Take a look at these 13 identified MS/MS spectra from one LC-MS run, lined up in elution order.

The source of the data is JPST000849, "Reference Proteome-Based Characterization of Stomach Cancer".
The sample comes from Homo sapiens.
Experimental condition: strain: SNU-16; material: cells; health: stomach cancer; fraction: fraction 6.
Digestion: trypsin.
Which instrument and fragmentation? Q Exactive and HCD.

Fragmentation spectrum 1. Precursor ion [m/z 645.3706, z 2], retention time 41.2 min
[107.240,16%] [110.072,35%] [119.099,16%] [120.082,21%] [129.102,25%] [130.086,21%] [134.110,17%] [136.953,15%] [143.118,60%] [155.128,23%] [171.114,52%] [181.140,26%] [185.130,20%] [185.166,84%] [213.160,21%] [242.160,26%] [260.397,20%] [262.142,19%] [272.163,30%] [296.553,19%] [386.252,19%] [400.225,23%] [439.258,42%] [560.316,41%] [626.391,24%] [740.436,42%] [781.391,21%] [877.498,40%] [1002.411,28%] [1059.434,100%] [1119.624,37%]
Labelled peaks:
Imm-H: 110.072
a(2): 143.118
y(1): 155.128
b(2): 171.114
int. VI-CO: 185.166
int. VI: 213.160
y(2): 242.160
y(4): 400.225
y(8)++: 439.258
y(10)++: 560.316
y(6): 626.391
y(7): 740.436
y(8): 877.498
y(10): 1119.624
Sequence: AVIEHNLLSASK[+8.0142] (very high, 99%)
Elemental formula: C50[13C]6H96N14[15N]2O18 | Monoisotopic mass: 1288.7230 Da | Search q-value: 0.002 | From protein: COP9 signalosome complex subunit 4 (COPS4, Q9BT78)

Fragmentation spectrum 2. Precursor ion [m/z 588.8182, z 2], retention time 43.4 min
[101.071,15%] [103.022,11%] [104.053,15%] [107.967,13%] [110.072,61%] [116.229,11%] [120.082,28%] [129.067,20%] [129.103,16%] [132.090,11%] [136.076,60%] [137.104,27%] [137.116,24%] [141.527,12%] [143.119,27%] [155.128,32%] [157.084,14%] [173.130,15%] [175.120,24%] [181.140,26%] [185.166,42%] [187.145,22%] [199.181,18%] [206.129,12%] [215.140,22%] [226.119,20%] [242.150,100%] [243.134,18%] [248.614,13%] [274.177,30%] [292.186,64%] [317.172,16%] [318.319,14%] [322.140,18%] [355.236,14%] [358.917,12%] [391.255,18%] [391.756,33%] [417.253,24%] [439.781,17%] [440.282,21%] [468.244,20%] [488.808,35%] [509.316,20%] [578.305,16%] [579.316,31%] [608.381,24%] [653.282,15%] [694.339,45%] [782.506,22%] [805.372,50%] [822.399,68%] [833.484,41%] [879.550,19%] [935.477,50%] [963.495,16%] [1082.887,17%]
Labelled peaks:
a(2): 101.071
Imm-H: 110.072
b(2): 129.067
y(1)-H2O: 137.116
y(1): 155.128
b(3): 242.150
y(2)-H2O: 274.177
y(2): 292.186
b(4): 355.236
y(7)++: 468.244
y(4): 579.316
y(5): 694.339
y(6)-NH3: 805.372
y(6): 822.399
y(7): 935.477
Sequence: AGIIQDTWHK[+8.0142] (very high, 99%)
Elemental formula: C47[13C]6H81N13[15N]2O15 | Monoisotopic mass: 1175.6179 Da | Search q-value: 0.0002 | From protein: Ribosome-binding protein 1 (RRBP1, Q9P2E9)

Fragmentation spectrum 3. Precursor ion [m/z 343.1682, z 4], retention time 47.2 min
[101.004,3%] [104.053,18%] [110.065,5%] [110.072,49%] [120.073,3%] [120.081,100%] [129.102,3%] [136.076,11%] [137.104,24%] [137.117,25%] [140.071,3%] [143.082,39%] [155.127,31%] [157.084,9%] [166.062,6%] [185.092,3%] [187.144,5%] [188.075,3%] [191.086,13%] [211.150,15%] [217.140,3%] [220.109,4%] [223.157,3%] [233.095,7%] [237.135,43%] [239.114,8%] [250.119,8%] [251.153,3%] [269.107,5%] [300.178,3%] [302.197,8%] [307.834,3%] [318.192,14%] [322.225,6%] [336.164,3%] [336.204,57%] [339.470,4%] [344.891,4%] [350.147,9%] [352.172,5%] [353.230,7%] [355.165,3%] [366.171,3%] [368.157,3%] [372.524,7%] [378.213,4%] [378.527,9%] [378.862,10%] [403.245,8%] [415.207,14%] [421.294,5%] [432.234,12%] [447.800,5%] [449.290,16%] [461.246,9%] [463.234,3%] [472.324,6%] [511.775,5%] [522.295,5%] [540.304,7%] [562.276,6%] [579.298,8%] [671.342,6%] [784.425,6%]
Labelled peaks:
Imm-M: 104.053
Imm-H: 110.072
Imm-F: 120.081
y(1)-H2O: 137.117
y(1): 155.127
a(2): 191.086
y(2): 302.197
y(7)+++: 307.834
int. ETH-H2O: 350.147
int. ETH: 368.157
y(3): 403.245
y(7)++: 461.246
y(8)++: 511.775
y(4)-H2O: 522.295
y(4): 540.304
y(5): 671.342
y(6): 784.425
Sequence: SMETHIMHTFK[+8.0142] (very high, 98%)
Elemental formula: C53[13C]6H92N14[15N]2O17S2 | Monoisotopic mass: 1368.6410 Da | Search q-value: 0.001 | From protein: Riboflavin kinase (RFK, Q969G6)

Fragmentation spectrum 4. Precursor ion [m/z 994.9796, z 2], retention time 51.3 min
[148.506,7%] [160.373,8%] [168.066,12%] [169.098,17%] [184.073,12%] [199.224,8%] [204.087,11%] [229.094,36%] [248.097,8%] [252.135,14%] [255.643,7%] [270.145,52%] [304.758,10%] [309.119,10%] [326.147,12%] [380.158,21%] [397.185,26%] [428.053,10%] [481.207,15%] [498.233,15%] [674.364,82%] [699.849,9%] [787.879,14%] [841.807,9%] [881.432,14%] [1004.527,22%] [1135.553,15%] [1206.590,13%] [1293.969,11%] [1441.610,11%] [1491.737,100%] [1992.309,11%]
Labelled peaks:
int. PA: 169.098
b(2): 229.094
int. PAT-H2O: 252.135
int. PAT: 270.145
b(3)-NH3: 309.119
b(3): 326.147
b(4)-NH3: 380.158
b(4): 397.185
b(5)-NH3: 481.207
b(5): 498.233
y(6): 674.364
y(16)-H2O++: 787.879
y(10): 1004.527
y(11): 1135.553
y(12): 1206.590
y(15): 1491.737
Sequence: NNPATPSTAMGSSVPYSTAK[+8.0142] (high, 90%)
Elemental formula: C77[13C]6H133N21[15N]2O31S | Monoisotopic mass: 1987.9401 Da | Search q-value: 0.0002 | From protein: Nuclear pore complex protein Nup214 (NUP214, P35658)

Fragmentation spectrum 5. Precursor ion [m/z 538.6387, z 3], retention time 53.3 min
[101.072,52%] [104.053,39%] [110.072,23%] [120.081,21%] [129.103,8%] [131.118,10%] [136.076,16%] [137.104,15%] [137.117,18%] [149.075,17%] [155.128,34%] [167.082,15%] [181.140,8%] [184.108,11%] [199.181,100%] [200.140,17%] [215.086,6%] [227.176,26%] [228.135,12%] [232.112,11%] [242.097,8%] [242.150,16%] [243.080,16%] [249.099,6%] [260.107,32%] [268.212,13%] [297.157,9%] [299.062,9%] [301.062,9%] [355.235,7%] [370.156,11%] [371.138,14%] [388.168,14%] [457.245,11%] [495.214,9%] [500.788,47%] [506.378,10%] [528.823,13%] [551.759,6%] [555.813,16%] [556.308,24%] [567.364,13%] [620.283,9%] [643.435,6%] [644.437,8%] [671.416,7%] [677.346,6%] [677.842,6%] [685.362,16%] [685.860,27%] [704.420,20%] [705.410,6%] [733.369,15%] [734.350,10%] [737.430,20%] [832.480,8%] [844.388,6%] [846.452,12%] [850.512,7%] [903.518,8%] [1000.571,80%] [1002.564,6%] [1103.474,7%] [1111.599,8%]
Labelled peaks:
Imm-Q: 101.072
Imm-M: 104.053
Imm-H: 110.072
y(1)-H2O: 137.117
y(1): 155.128
a(2): 199.181
b(2): 227.176
int. QM-CO: 232.112
int. LQ: 242.150
int. QM: 260.107
y(2): 268.212
int. QPA: 297.157
b(3): 355.235
int. QMQ: 388.168
y(9)++: 500.788
y(10)-H2O++: 555.813
y(10)-NH3++: 556.308
y(5): 567.364
int. PAQHGE: 620.283
y(12)-H2O++: 685.362
y(12)-NH3++: 685.860
y(6): 704.420
y(7): 832.480
y(8): 903.518
y(9): 1000.571
y(10)-NH3: 1111.599
Sequence: LLQMQPAQHGEIIK[+8.0142] (very high, 99%)
Elemental formula: C65[13C]6H120N18[15N]2O20S | Monoisotopic mass: 1612.8850 Da | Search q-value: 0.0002

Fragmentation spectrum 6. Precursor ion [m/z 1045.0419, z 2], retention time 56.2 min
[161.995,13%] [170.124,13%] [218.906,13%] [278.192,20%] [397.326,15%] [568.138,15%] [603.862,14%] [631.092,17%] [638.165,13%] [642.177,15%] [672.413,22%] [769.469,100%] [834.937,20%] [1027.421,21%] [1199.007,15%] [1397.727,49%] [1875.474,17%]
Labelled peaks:
y(2): 278.192
y(6): 672.413
y(7): 769.469
y(16)++: 834.937
Sequence: FSVSPSSPSSQQTPPPVTPR[+6.0201] (high, 90%)
Elemental formula: C85[13C]6H143N25O31 | Monoisotopic mass: 2088.0583 Da | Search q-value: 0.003 | From protein: Dedicator of cytokinesis protein 1 (DOCK1, Q14185)

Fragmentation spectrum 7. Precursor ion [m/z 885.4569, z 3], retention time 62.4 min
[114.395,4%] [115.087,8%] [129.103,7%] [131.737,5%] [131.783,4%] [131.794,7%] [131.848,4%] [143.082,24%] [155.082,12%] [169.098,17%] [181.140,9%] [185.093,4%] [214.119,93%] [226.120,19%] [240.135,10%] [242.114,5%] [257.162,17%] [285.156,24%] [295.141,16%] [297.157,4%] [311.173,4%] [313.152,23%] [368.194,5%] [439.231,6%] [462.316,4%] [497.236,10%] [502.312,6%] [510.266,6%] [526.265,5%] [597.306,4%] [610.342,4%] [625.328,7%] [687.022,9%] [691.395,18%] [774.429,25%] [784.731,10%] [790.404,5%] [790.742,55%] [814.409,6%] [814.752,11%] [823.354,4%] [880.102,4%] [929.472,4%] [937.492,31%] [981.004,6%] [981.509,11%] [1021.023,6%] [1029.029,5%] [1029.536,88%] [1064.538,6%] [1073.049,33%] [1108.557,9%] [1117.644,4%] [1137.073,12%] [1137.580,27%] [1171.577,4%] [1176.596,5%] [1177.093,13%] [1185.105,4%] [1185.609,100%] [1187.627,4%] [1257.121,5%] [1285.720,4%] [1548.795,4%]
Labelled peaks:
a(2): 115.087
b(2): 143.082
int. PG: 155.082
int. AP: 169.098
y(1): 181.140
int. SP: 185.093
b(3): 214.119
int. APG: 226.120
int. AAP: 240.135
int. SPG: 242.114
a(4): 257.162
b(4): 285.156
int. AAPG: 297.157
int. AAAP: 311.173
int. PGAS: 313.152
b(6): 439.231
y(4): 462.316
int. PGASPS: 497.236
y(10)++: 502.312
b(7): 510.266
b(8): 597.306
y(12)++: 610.342
y(15)++: 774.429
y(19)++: 937.492
y(20)++: 981.004
y(20)++ isotope: 981.509
y(21)-NH3++: 1021.023
y(21)++: 1029.536
y(22)-NH3++: 1064.538
y(22)++: 1073.049
y(23)++: 1108.557
y(24)++: 1137.073
y(24)++ isotope: 1137.580
y(25)-H2O++: 1176.596
y(25)-NH3++: 1177.093
y(25)++: 1185.609
Sequence: AAAAPGASPSPGGDAAWSEAGPGPR[+6.0201]PLAR[+6.0201] (very high, 99%)
Elemental formula: C102[13C]12H176N36O37 | Monoisotopic mass: 2653.3400 Da | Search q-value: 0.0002 | From protein: DNA mismatch repair protein Msh6 (MSH6, P52701)

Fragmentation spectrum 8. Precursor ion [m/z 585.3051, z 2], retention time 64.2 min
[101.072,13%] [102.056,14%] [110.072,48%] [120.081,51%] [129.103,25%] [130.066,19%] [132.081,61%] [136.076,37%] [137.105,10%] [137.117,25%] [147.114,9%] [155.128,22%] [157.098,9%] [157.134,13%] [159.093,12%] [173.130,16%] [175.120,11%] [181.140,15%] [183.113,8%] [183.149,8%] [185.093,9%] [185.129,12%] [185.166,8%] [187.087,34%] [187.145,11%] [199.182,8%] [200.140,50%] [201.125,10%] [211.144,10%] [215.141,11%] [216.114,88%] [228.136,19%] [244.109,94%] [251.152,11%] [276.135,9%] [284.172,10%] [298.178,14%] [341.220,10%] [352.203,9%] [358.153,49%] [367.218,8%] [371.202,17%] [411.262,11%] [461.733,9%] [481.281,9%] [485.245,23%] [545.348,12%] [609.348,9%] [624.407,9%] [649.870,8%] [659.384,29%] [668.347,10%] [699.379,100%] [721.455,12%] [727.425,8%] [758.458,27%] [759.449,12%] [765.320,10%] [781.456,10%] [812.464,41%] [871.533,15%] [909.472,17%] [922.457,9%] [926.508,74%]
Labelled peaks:
Imm-E: 102.056
y(1)-H2O: 137.117
y(1): 155.128
Imm-W: 159.093
int. LT-CO: 187.145
int. NI-CO: 200.140
int. LT: 215.141
a(2): 216.114
int. NI: 228.136
b(2): 244.109
y(2): 284.172
int. NIL: 341.220
b(3): 358.153
y(3): 371.202
y(4): 485.245
b(6)-NH3: 668.347
y(6): 699.379
y(7): 812.464
y(8)-NH3: 909.472
y(8): 926.508
Sequence: GWNILTNSEK[+8.0142] (very high, 99%)
Elemental formula: C45[13C]6H80N12[15N]2O17 | Monoisotopic mass: 1168.5968 Da | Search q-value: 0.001 | From protein: NADH-ubiquinone oxidoreductase 75 kDa subunit, mitochondrial (NDUFS1, P28331)

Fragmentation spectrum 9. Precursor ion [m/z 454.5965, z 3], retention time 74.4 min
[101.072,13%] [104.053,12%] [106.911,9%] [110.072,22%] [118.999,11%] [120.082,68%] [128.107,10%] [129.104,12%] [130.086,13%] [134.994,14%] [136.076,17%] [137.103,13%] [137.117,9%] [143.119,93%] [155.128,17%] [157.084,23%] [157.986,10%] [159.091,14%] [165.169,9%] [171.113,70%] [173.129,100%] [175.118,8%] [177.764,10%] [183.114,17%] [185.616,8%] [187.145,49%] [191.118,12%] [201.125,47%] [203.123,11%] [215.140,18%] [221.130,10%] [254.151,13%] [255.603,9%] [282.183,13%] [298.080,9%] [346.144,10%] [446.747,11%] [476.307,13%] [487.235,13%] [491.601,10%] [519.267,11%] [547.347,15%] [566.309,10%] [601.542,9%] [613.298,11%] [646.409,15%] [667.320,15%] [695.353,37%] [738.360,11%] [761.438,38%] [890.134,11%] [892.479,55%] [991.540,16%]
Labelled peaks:
Imm-M: 104.053
Imm-H: 110.072
y(1)-H2O: 137.117
a(2): 143.119
y(1): 155.128
b(2): 171.113
int. VMD: 346.144
y(8)++: 446.747
y(4): 476.307
y(5): 547.347
y(6): 646.409
y(7): 761.438
y(8): 892.479
y(9): 991.540
Sequence: VAVTVMDVAHLAK[+8.0142] (very high, 99%)
Elemental formula: C54[13C]6H104N14[15N]2O17S | Monoisotopic mass: 1360.7628 Da | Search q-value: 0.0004 | From protein: RRP12-like protein (RRP12, Q5JTH9)

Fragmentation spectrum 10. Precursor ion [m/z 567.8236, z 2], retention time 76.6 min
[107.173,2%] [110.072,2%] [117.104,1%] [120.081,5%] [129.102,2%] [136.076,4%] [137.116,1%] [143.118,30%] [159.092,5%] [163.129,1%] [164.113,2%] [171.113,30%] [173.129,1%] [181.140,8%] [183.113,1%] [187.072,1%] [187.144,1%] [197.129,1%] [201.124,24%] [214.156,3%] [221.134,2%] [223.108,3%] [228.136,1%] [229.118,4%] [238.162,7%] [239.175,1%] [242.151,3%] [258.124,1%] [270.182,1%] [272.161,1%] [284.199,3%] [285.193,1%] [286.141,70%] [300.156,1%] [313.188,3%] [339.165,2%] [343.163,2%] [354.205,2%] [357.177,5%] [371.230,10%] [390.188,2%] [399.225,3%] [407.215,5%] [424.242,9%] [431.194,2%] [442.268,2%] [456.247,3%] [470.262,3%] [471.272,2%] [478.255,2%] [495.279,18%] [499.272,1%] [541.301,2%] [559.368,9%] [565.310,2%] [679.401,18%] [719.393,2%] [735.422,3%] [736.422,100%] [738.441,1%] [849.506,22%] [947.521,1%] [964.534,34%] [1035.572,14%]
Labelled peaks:
a(2): 143.118
Imm-W: 159.092
y(1)-H2O: 163.129
y(1)-NH3: 164.113
b(2): 171.113
y(1): 181.140
int. AD: 187.072
int. DI-CO: 201.124
y(2)-NH3: 221.134
int. DI: 229.118
y(2): 238.162
int. GLA: 242.151
int. AW: 258.124
int. IGL: 284.199
b(3): 286.141
int. ADI: 300.156
int. GLAA: 313.188
int. ADIG: 357.177
a(4): 371.230
b(4): 399.225
y(3)-NH3: 407.215
y(3): 424.242
b(5): 456.247
y(4)-NH3: 478.255
y(4): 495.279
y(6): 679.401
y(7)-NH3: 719.393
y(7): 736.422
y(8): 849.506
y(9): 964.534
y(10): 1035.572
Sequence: VADIGLAAWGR[+6.0201] (very high, 99%)
Elemental formula: C45[13C]6H81N15O14 | Monoisotopic mass: 1133.6289 Da | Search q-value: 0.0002 | From protein: Adenosylhomocysteinase (AHCY, P23526)

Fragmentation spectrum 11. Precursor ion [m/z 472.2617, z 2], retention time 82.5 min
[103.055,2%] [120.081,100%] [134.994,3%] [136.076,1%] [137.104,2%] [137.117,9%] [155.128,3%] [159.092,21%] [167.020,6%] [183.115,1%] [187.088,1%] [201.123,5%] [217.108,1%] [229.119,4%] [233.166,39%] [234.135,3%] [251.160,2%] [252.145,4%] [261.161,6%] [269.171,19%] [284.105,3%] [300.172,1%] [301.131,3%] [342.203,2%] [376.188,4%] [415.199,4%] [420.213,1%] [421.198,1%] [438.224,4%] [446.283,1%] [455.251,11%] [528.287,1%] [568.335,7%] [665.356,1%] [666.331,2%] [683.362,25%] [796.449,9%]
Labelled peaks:
Imm-F: 120.081
y(1)-H2O: 137.117
y(1): 155.128
Imm-W: 159.092
int. LD-CO: 201.123
int. LD: 229.119
a(2): 233.166
y(2)-H2O: 251.160
y(2)-NH3: 252.145
b(2): 261.161
y(2): 269.171
int. LW: 300.172
int. WN: 301.131
int. LDL: 342.203
b(3): 376.188
int. DLW: 415.199
y(3)-NH3: 438.224
y(3): 455.251
int. LDLW: 528.287
y(4): 568.335
y(5)-H2O: 665.356
y(5)-NH3: 666.331
y(5): 683.362
y(6): 796.449
Sequence: FLDLWNK[+8.0142] (very high, 99%)
Elemental formula: C40[13C]6H66N8[15N]2O11 | Monoisotopic mass: 942.5055 Da | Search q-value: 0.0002 | From protein: DCN1-like protein 1 (DCUN1D1, Q96GG9)

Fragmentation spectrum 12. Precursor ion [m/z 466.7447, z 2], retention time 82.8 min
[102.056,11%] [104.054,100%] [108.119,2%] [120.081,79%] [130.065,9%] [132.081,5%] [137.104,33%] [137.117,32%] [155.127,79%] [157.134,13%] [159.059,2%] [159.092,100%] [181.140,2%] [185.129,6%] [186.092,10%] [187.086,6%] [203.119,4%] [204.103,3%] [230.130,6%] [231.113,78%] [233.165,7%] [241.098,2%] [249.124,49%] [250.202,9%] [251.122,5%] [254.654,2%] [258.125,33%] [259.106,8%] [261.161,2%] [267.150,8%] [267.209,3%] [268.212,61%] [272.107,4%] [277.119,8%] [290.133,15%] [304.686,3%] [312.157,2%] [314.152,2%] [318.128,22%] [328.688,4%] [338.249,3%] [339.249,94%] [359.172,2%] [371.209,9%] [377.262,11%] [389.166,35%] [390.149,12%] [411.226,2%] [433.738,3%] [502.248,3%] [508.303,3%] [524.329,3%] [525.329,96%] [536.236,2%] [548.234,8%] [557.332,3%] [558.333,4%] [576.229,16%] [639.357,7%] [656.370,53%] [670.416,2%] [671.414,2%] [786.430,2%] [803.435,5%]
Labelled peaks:
a(1): 102.056
Imm-M: 104.054
Imm-F: 120.081
y(1)-H2O: 137.117
y(1): 155.127
int. AL-CO: 157.134
Imm-W: 159.092
int. AL: 185.129
int. WA-CO: 230.130
a(2): 249.124
y(2)-H2O: 250.202
y(4)-NH3++: 254.654
int. WA: 258.125
b(2)-H2O: 259.106
y(2): 268.212
b(2): 277.119
int. MW-CO: 290.133
int. MW: 318.128
y(5)++: 328.688
y(3): 339.249
int. WAL: 371.209
int. MWA: 389.166
b(3)-H2O: 390.149
int. MWAL: 502.248
y(4)-NH3: 508.303
y(4): 525.329
int. FMWA: 536.236
b(4)-H2O: 576.229
y(5): 656.370
y(6): 803.435
Sequence: EFMWALK[+8.0142] (very high, 99%)
Elemental formula: C39[13C]6H65N7[15N]2O10S | Monoisotopic mass: 931.4717 Da | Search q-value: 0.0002 | From protein: Myotrophin (MTPN, P58546)

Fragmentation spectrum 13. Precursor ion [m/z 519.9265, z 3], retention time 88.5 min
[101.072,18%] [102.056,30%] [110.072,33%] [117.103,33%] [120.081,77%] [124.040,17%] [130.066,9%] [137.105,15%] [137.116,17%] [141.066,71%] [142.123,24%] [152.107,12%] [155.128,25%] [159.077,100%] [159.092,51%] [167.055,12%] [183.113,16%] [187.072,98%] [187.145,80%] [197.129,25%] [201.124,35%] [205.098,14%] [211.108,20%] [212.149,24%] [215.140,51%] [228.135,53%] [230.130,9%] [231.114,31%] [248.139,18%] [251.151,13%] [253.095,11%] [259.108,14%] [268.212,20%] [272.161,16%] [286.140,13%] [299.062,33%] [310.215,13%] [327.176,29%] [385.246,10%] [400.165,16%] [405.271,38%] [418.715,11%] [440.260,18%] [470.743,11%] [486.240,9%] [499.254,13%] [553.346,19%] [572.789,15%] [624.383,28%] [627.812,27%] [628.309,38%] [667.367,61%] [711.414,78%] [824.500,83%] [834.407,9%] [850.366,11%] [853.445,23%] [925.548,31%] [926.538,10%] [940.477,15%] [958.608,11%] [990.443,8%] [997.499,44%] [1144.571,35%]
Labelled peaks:
Imm-Q: 101.072
Imm-E: 102.056
Imm-H: 110.072
Imm-F: 120.081
y(1)-H2O: 137.116
y(1): 155.128
a(2): 159.077
Imm-W: 159.092
b(2): 187.072
int. FG: 205.098
int. VQ: 228.135
int. HI: 251.151
int. DH: 253.095
y(2): 268.212
b(3): 286.140
int. FDH: 400.165
y(3): 405.271
y(6)-NH3++: 418.715
y(7)++: 470.743
y(8)++: 499.254
y(9)++: 572.789
y(10)-H2O++: 627.812
y(10)-NH3++: 628.309
y(5): 667.367
y(6): 853.445
y(7): 940.477
y(8): 997.499
y(9): 1144.571
Sequence: GEVQFGSWFDHIK[+8.0142] (very high, 99%)
Elemental formula: C67[13C]6H100N16[15N]2O20 | Monoisotopic mass: 1556.7503 Da | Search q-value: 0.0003 | From protein: Sulfotransferase 2B1 (SULT2B1, O00204)